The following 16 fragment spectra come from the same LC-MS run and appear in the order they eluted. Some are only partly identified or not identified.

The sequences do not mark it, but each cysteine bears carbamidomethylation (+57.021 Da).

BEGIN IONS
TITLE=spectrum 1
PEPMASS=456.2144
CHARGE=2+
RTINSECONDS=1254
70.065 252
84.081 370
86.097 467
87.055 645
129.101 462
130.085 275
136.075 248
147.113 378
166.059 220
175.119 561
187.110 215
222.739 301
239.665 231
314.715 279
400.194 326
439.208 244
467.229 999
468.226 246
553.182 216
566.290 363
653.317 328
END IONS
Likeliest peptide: GSNSVYER (almost certain)
Calculated monoisotopic mass: 910.4145 Da
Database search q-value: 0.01
Protein's organism: Streptococcus pneumoniae
Measured neutral mass: 910.414 Da
Fragment matches: immonium N = 87.06; immonium Y = 136.08; y1 = 175.12; y3 = 467.23; y4 = 566.29; y5 = 653.32

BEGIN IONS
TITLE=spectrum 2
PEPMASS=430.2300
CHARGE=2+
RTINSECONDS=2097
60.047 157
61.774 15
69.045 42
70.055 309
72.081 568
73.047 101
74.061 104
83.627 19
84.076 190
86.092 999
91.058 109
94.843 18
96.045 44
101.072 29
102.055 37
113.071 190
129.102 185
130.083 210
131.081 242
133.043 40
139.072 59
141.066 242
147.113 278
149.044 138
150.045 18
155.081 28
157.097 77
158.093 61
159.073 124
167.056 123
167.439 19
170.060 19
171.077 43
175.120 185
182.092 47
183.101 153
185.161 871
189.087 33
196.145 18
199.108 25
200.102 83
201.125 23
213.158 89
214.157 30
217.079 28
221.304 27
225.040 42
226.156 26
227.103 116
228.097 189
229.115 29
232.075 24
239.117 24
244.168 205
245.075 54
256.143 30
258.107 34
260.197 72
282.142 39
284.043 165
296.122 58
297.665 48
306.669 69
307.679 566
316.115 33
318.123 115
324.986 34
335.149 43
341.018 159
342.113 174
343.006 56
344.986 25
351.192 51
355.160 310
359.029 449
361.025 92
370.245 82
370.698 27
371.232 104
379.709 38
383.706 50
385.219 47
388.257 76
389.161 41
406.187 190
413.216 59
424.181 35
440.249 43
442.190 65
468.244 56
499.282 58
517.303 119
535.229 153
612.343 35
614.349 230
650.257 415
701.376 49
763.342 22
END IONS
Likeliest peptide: GTSPEQIK (almost certain)
Calculated monoisotopic mass: 858.4447 Da
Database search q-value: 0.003
Protein's organism: Streptococcus pneumoniae
Measured neutral mass: 858.445 Da
Fragment matches: immonium T = 74.06; immonium Q = 101.07; immonium E = 102.06; y1-H2O = 129.10; a2 = 131.08; b2-H2O = 141.07; y1 = 147.11; b3-H2O = 228.10; y2 = 260.20; y5^2 = 307.68; y6^2 = 351.19; y3-H2O = 370.25; y3-NH3 = 371.23; y3 = 388.26; y4-H2O = 499.28; y4 = 517.30; y5 = 614.35; y6 = 701.38

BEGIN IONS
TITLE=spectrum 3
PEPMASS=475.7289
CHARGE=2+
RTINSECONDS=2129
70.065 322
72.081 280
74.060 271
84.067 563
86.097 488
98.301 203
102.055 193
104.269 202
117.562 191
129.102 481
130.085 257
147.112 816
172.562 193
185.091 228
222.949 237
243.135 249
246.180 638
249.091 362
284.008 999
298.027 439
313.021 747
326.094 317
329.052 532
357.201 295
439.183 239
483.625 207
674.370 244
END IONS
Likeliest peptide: M[Oxidation]EGELEVK (highly likely)
Calculated monoisotopic mass: 949.4426 Da
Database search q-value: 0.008
Protein's organism: Streptococcus pneumoniae
Measured neutral mass: 949.443 Da
Fragment matches: immonium V = 72.08; immonium L/I = 86.10; immonium E = 102.06; y1-H2O = 129.10; y1-NH3 = 130.09; y1 = 147.11; y2 = 246.18; a2 = 249.09; y6 = 674.37

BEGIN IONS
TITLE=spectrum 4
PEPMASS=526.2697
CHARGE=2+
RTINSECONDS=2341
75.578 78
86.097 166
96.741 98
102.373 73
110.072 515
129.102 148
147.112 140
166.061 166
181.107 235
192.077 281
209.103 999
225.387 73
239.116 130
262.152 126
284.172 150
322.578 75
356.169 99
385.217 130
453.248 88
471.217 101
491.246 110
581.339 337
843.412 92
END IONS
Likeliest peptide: AHFDPVTHK (almost certain)
Calculated monoisotopic mass: 1050.5247 Da
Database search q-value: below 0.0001
Protein's organism: Streptococcus pneumoniae
Measured neutral mass: 1050.525 Da
Fragment matches: immonium H = 110.07; y1-H2O = 129.10; y1 = 147.11; a2 = 181.11; b2 = 209.10; y2 = 284.17; b3 = 356.17; y3 = 385.22; y5 = 581.34

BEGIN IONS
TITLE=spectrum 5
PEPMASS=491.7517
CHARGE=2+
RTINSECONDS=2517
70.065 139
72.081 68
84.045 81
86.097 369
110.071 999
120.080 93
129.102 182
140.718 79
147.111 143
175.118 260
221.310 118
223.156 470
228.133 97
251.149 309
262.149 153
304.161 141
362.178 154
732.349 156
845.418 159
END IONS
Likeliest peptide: HLEGLEER (highly likely)
Calculated monoisotopic mass: 981.4880 Da
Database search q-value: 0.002
Protein's organism: Streptococcus pneumoniae
Measured neutral mass: 981.489 Da
Fragment matches: immonium E-H2O = 84.05; immonium L/I = 86.10; immonium H = 110.07; y1 = 175.12; a2 = 223.16; b2 = 251.15; y2 = 304.16; b3-H2O = 362.18; y6 = 732.35

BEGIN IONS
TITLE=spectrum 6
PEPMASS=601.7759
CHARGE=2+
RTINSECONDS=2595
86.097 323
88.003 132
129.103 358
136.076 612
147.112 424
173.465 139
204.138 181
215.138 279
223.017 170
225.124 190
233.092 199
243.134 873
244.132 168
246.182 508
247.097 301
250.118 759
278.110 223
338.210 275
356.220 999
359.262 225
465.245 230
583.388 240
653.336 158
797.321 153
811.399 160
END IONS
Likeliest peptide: NYNSASTNFGK (almost certain)
Calculated monoisotopic mass: 1201.5364 Da
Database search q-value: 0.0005
Protein's organism: Streptococcus pneumoniae
Measured neutral mass: 1201.537 Da
Fragment matches: y1-H2O = 129.10; immonium Y = 136.08; y1 = 147.11; y2 = 204.14; a2 = 250.12; b2 = 278.11; y4 = 465.25; y6 = 653.34; y8 = 811.40

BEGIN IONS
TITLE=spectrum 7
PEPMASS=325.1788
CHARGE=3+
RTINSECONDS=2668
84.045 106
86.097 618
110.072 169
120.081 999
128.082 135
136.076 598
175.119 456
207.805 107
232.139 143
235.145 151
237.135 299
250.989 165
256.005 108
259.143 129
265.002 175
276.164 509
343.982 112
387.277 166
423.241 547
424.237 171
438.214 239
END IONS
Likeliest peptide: VHGSGLFTR (almost certain)
Calculated monoisotopic mass: 972.5141 Da
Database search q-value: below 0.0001
Protein's organism: Streptococcus pneumoniae
Measured neutral mass: 972.515 Da
Fragment matches: immonium L/I = 86.10; immonium H = 110.07; immonium F = 120.08; y1 = 175.12; b2 = 237.14; y2-NH3 = 259.14; y2 = 276.16; y3 = 423.24; b5 = 438.21

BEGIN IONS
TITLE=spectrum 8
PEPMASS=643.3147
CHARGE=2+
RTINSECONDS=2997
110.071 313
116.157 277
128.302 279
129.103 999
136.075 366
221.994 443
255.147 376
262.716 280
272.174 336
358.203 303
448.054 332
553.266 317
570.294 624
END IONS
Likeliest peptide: KNYFYPDNPK (highly likely)
Calculated monoisotopic mass: 1284.6139 Da
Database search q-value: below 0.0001
Protein's organism: Streptococcus pneumoniae
Measured neutral mass: 1284.615 Da
Fragment matches: y1-H2O = 129.10; immonium Y = 136.08; y3 = 358.20; b4 = 553.27; y5 = 570.29

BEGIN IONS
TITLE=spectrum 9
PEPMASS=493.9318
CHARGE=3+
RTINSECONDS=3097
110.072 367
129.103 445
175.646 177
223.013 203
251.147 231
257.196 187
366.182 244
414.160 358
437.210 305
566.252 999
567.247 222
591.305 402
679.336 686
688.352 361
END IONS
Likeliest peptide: DLHAEILPSGGDKK (highly likely)
Calculated monoisotopic mass: 1478.7729 Da
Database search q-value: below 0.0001
Protein's organism: Streptococcus pneumoniae
Measured neutral mass: 1478.774 Da
Fragment matches: immonium H = 110.07; LH internal = 251.15; y2-H2O = 257.20; PSGGD internal = 414.16; b4 = 437.21; b5 = 566.25; y6 = 591.31; b6 = 679.34; y7 = 688.35

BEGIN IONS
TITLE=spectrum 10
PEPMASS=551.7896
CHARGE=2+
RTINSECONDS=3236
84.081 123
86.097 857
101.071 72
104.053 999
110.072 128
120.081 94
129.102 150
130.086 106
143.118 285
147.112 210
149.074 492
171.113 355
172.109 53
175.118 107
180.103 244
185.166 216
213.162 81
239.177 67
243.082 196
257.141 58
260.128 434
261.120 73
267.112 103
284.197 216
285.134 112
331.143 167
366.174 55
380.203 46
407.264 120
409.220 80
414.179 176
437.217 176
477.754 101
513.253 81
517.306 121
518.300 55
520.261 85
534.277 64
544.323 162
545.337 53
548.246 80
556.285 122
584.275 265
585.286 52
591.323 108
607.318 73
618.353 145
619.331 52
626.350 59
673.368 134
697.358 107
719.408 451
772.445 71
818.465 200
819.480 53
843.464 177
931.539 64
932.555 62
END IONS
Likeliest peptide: MQAVEHFIK (almost certain)
Calculated monoisotopic mass: 1101.5641 Da
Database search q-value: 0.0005
Protein's organism: Streptococcus pneumoniae
Measured neutral mass: 1101.565 Da
Fragment matches: immonium K-NH3 = 84.08; immonium L/I = 86.10; immonium Q = 101.07; immonium M = 104.05; immonium H = 110.07; immonium F = 120.08; y1-H2O = 129.10; y1-NH3 = 130.09; y1 = 147.11; b2-NH3 = 243.08; b3 = 331.14; VEH internal = 366.17; y3 = 407.26; EHF internal = 414.18; AVEH internal = 437.22; y8-NH3^2 = 477.75; y4 = 544.32; y5 = 673.37; y6 = 772.45; y7 = 843.46
Probably mixed in: AVIVTTGTALR (2+, m/z 551.34): b2 = 171.11; y1 = 175.12; b3 = 284.20; y5 = 517.31; y6 = 618.35; y7 = 719.41

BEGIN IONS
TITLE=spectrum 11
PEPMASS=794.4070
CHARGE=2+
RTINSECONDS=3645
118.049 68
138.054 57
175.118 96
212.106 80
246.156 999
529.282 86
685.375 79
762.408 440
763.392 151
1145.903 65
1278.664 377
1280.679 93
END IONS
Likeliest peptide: AM[Oxidation]PNLNVFRPADAR (highly likely)
Calculated monoisotopic mass: 1586.7987 Da
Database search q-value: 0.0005
Protein's organism: Streptococcus pneumoniae
Measured neutral mass: 1586.799 Da
Fragment matches: y1 = 175.12; y2 = 246.16; y5 = 529.28; y6 = 685.38; p-CH4SO^2 = 762.41; b12-CH4SO = 1278.66

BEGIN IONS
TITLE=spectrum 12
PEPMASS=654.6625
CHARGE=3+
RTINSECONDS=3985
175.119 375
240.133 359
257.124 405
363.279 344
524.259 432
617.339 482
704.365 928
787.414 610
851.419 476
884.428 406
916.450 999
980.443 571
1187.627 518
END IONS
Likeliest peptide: AANAGGVAVSALEM[Oxidation]SQNSLR (highly likely)
Calculated monoisotopic mass: 1960.9636 Da
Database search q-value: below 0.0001
Protein's organism: Streptococcus pneumoniae
Measured neutral mass: 1960.966 Da
Fragment matches: y1 = 175.12; b3 = 257.12; y5 = 617.34; y6 = 704.37; y7 = 851.42; y8-CH4SO = 916.45; y8 = 980.44

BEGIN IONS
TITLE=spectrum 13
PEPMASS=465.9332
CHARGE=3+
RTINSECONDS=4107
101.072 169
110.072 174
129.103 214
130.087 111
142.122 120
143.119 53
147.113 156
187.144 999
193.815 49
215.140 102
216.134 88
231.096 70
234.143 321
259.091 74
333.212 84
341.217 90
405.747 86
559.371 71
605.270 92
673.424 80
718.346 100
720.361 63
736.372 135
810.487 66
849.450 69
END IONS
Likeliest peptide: TIEELHNLLVSK (almost certain)
Calculated monoisotopic mass: 1394.7769 Da
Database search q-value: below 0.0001
Protein's organism: Streptococcus pneumoniae
Measured neutral mass: 1394.778 Da
Fragment matches: immonium H = 110.07; y1-H2O = 129.10; y1-NH3 = 130.09; y1 = 147.11; a2 = 187.14; b2 = 215.14; y2-H2O = 216.13; EE-CO internal = 231.10; y2 = 234.14; EE internal = 259.09; y3 = 333.21; NLL internal = 341.22; y7^2 = 405.75; y5 = 559.37; y6 = 673.42; y7 = 810.49

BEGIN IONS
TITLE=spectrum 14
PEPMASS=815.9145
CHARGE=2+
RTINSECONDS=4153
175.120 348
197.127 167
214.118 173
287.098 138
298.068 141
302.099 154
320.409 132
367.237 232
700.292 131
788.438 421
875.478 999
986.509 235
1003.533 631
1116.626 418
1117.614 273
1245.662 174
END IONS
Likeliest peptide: VNGDELQSGVNMLVR (almost certain)
Calculated monoisotopic mass: 1629.8145 Da
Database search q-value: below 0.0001
Protein's organism: Streptococcus pneumoniae
Measured neutral mass: 1629.814 Da
Fragment matches: y1 = 175.12; b2 = 214.12; NGD internal = 287.10; GDE internal = 302.10; y7 = 788.44; y8 = 875.48; y9-NH3 = 986.51; y9 = 1003.53; y10 = 1116.63; y11 = 1245.66

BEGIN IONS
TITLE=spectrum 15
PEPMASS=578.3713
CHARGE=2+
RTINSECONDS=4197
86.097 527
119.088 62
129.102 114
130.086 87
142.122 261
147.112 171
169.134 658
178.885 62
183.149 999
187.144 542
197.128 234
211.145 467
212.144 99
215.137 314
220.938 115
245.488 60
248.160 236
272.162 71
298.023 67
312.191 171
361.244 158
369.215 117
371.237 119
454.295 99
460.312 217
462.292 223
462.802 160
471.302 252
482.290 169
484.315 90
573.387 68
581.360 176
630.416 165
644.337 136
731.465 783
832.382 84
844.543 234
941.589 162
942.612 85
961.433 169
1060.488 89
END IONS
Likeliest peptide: ITPLTGIVLTK (almost certain)
Calculated monoisotopic mass: 1154.7275 Da
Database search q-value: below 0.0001
Protein's organism: Streptococcus pneumoniae
Measured neutral mass: 1154.728 Da
Fragment matches: immonium L/I = 86.10; y1-H2O = 129.10; y1-NH3 = 130.09; y1 = 147.11; PL-CO internal = 183.15; a2 = 187.14; b2-H2O = 197.13; PL internal = 211.15; b2 = 215.14; y2 = 248.16; b3 = 312.19; y3 = 361.24; y4 = 460.31; y9-H2O^2 = 462.29; y9^2 = 471.30; y5 = 573.39; PLTGIV internal = 581.36; y6 = 630.42; y7 = 731.47; y8 = 844.54; y9 = 941.59

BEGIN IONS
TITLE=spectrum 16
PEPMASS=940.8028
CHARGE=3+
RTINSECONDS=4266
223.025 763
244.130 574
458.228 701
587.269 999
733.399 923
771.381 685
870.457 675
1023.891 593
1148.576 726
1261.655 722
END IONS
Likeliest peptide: VDDKEIASSTDLQSALYNHSIGDTIK (about even)
Measured neutral mass: 2819.387 Da
Fragment matches: b4 = 458.23; b5 = 587.27; y7 = 733.40; b7 = 771.38; y8 = 870.46

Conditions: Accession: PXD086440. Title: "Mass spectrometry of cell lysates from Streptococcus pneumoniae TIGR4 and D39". Species listed for the study: Streptococcus pneumoniae TIGR4 and Streptococcus pneumoniae D39. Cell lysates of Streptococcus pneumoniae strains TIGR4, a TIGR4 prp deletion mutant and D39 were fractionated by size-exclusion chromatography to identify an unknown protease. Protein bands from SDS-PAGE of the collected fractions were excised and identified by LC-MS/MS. The protease used was trypsin. What were the spectra measured on? Q Exactive HF.